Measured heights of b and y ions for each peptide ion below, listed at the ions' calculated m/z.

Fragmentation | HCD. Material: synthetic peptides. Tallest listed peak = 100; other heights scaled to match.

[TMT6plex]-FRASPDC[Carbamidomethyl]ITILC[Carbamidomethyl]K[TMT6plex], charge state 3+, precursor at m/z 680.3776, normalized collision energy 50
#1 pk 267.173 14.0 = b2++
#2 pk 302.692 3.0 = b3++
#3 pk 346.208 8.0 = b4++
#4 pk 376.276 63.0 = y1
#5 pk 377.239 13.0 = b1
#6 pk 394.734 2.0 = b5++
#7 pk 452.248 100.0 = b6++
#8 pk 532.263 16.0 = b7++
#9 pk 533.340 8.0 = b2
#10 pk 536.306 44.0 = y2
#11 pk 588.805 2.0 = b8++
#12 pk 604.377 5.0 = b3
#13 pk 649.390 23.0 = y3
#14 pk 691.409 5.0 = b4
#15 pk 762.474 5.0 = y4
#16 pk 788.462 4.0 = b5
#17 pk 863.522 2.0 = y5
#18 pk 903.489 40.0 = b6
#19 pk 1063.519 6.0 = b7
#20 pk 1251.664 2.0 = y8

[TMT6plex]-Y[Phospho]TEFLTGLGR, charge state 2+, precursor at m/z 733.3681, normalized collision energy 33
#1 pk 175.119 100.0 = y1
#2 pk 232.140 64.0 = y2
#3 pk 402.246 78.0 = y4
#4 pk 473.200 67.0 = b1
#5 pk 503.294 80.0 = y5
#6 pk 574.248 23.0 = b2
#7 pk 616.378 40.0 = y6
#8 pk 703.290 86.0 = b3
#9 pk 763.446 71.0 = y7
#10 pk 850.359 70.0 = b4
#11 pk 892.489 17.0 = y8
#12 pk 963.443 51.0 = b5
#13 pk 993.536 31.0 = y9
#14 pk 1064.490 8.0 = b6
#15 pk 1121.512 21.0 = b7
#16 pk 1234.596 14.0 = b8
#17 pk 1291.617 16.0 = b9

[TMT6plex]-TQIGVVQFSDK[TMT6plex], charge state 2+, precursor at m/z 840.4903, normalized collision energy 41
#1 pk 331.218 57.0 = b1
#2 pk 376.276 95.0 = y1
#3 pk 459.276 100.0 = b2
#4 pk 491.303 14.0 = y2
#5 pk 572.361 29.0 = b3
#6 pk 578.335 24.0 = y3
#7 pk 629.382 85.0 = b4
#8 pk 725.403 22.0 = y4
#9 pk 728.450 52.0 = b5
#10 pk 827.519 23.0 = b6
#11 pk 853.462 13.0 = y5
#12 pk 952.530 16.0 = y6
#13 pk 955.577 16.0 = b7
#14 pk 1102.646 3.0 = b8
#15 pk 1108.620 13.0 = y8
#16 pk 1221.704 4.0 = y9
#17 pk 1304.705 4.0 = b10
#18 pk 1349.763 2.0 = y10

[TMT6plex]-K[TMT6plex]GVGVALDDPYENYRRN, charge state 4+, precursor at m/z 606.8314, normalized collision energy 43
#1 pk 133.061 13.0 = y1
#2 pk 289.162 9.0 = y2
#3 pk 294.218 21.0 = b1++
#4 pk 304.667 11.0 = y4++
#5 pk 322.728 20.0 = b2++
#6 pk 361.688 15.0 = y5++
#7 pk 372.263 24.0 = b3++
#8 pk 400.773 72.0 = b4++
#9 pk 426.210 3.0 = y6++
#10 pk 450.308 85.0 = b5++
#11 pk 485.826 97.0 = b6++
#12 pk 507.741 3.0 = y7++
#13 pk 542.368 16.0 = b7++
#14 pk 556.268 100.0 = y8++
#15 pk 587.428 9.0 = b1
#16 pk 599.882 38.0 = b8++
#17 pk 608.326 2.0 = y4
#18 pk 613.781 4.0 = y9++
#19 pk 644.450 4.0 = b2
#20 pk 657.395 70.0 = b9++
#21 pk 671.295 2.0 = y10++
#22 pk 705.922 2.0 = b10++
#23 pk 722.369 3.0 = y5
#24 pk 787.453 4.0 = b11++
#25 pk 800.539 6.0 = b4
#26 pk 841.400 6.0 = y14++
#27 pk 899.608 4.0 = b5
#28 pk 970.645 2.0 = b6
#29 pk 1014.475 2.0 = y7
#30 pk 1111.528 4.0 = y8

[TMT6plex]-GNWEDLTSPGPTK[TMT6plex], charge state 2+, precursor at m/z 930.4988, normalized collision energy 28
#1 pk 287.192 8.0 = b1
#2 pk 376.276 28.0 = y1
#3 pk 401.235 11.0 = b2
#4 pk 574.376 14.0 = y3
#5 pk 587.314 8.0 = b3
#6 pk 631.398 10.0 = y4
#7 pk 716.357 15.0 = b4
#8 pk 728.450 100.0 = y5
#9 pk 815.482 27.0 = y6
#10 pk 831.383 61.0 = b5
#11 pk 916.530 23.0 = y7
#12 pk 944.468 18.0 = b6
#13 pk 1029.614 36.0 = y8
#14 pk 1045.515 21.0 = b7
#15 pk 1132.547 38.0 = b8
#16 pk 1144.641 11.0 = y9
#17 pk 1273.684 7.0 = y10
#18 pk 1286.621 6.0 = b10

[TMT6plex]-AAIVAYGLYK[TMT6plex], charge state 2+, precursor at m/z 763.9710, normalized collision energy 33
#1 pk 301.207 45.0 = b1
#2 pk 372.244 77.0 = b2
#3 pk 376.276 43.0 = y1
#4 pk 485.328 100.0 = b3
#5 pk 539.339 41.0 = y2
#6 pk 584.397 74.0 = b4
#7 pk 652.423 14.0 = y3
#8 pk 655.434 64.0 = b5
#9 pk 709.445 55.0 = y4
#10 pk 818.497 25.0 = b6
#11 pk 872.508 45.0 = y5
#12 pk 875.519 22.0 = b7
#13 pk 943.545 56.0 = y6
#14 pk 988.603 19.0 = b8
#15 pk 1042.613 48.0 = y7
#16 pk 1151.666 8.0 = b9
#17 pk 1155.698 17.0 = y8
#18 pk 1226.735 17.0 = y9

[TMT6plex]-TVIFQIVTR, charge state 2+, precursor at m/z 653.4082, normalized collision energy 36
#1 pk 175.119 52.0 = y1
#2 pk 276.167 8.0 = y2
#3 pk 331.218 35.0 = b1
#4 pk 375.235 7.0 = y3
#5 pk 430.286 33.0 = b2
#6 pk 488.319 7.0 = y4
#7 pk 543.370 60.0 = b3
#8 pk 616.378 9.0 = y5
#9 pk 690.439 39.0 = b4
#10 pk 763.446 32.0 = y6
#11 pk 818.497 100.0 = b5
#12 pk 876.530 43.0 = y7
#13 pk 931.581 44.0 = b6
#14 pk 975.599 43.0 = y8
#15 pk 1030.650 15.0 = b7
#16 pk 1131.698 14.0 = b8

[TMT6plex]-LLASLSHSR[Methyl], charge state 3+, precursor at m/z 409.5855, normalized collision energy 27
#1 pk 189.135 7.0 = y1
#2 pk 207.116 27.0 = y3++
#3 pk 250.632 39.0 = y4++
#4 pk 276.167 26.0 = y2
#5 pk 307.174 12.0 = y5++
#6 pk 343.254 14.0 = b1
#7 pk 350.690 9.0 = y6++
#8 pk 386.209 2.0 = y7++
#9 pk 413.226 51.0 = y3
#10 pk 442.751 1.0 = y8++
#11 pk 456.338 32.0 = b2
#12 pk 476.295 2.0 = b7++
#13 pk 500.258 100.0 = y4
#14 pk 527.375 46.0 = b3
#15 pk 613.342 13.0 = y5
#16 pk 614.407 86.0 = b4
#17 pk 700.374 10.0 = y6
#18 pk 727.492 17.0 = b5
#19 pk 771.411 3.0 = y7
#20 pk 814.524 9.0 = b6

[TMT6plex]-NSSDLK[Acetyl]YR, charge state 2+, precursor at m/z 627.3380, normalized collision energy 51
#1 pk 175.119 100.0 = y1
#2 pk 338.182 21.0 = y2
#3 pk 344.213 37.0 = b1
#4 pk 431.245 15.0 = b2
#5 pk 508.288 5.0 = y3
#6 pk 518.277 12.0 = b3
#7 pk 621.372 22.0 = y4
#8 pk 633.304 99.0 = b4
#9 pk 746.388 9.0 = b5

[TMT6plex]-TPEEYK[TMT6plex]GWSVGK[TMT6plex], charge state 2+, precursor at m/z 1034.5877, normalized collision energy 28
#1 pk 331.218 71.0 = b1
#2 pk 376.276 13.0 = y1
#3 pk 433.297 31.0 = y2
#4 pk 532.366 10.0 = y3
#5 pk 557.313 10.0 = b3
#6 pk 610.382 4.0 = y7++
#7 pk 619.398 20.0 = y4
#8 pk 686.356 11.0 = b4
#9 pk 691.913 14.0 = y8++
#10 pk 725.393 6.0 = b8++
#11 pk 756.435 11.0 = y9++
#12 pk 768.909 8.0 = b9++
#13 pk 805.477 6.0 = y5
#14 pk 818.443 4.0 = b10++
#15 pk 846.953 5.0 = b11++
#16 pk 849.419 7.0 = b5
#17 pk 862.498 21.0 = y6
#18 pk 869.482 100.0 = y11++
#19 pk 1206.677 9.0 = b6
#20 pk 1219.756 7.0 = y7
#21 pk 1449.778 4.0 = b8
#22 pk 1511.862 3.0 = y9
#23 pk 1737.958 6.0 = y11